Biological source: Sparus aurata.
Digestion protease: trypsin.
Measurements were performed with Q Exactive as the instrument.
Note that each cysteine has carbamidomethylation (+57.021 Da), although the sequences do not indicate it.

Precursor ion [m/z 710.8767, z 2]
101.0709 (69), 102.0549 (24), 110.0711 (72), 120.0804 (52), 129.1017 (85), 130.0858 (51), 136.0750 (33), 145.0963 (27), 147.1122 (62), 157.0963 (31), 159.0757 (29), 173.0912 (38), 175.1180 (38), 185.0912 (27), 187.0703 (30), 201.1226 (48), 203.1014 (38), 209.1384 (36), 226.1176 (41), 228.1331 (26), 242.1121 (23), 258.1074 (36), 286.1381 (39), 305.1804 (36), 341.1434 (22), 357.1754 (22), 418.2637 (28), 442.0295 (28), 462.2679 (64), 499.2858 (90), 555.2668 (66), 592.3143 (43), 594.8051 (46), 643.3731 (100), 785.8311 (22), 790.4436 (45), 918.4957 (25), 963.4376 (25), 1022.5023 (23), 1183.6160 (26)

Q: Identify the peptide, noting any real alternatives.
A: TTTAQQFPQIGTK
Confidence in the match: 0.99

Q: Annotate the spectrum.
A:
147.1122 y1
305.1804 y3
418.2637 y4
643.3731 y6
790.4436 y7
918.4957 y8
203.1014 b2
129.1017 y1-18
130.0858 y1-17
185.0912 b2-18
286.1381 b3-18
357.1754 b4-18
101.0709 Q immonium
120.0804 F immonium

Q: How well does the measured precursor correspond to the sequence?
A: From the calculated m/z, 710.8752, an error of +2.1 ppm follows.

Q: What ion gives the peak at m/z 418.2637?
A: Peak at m/z 418.2637, assigned y4: the last 4 residues (IGTK), charge 1+.

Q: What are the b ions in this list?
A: b2.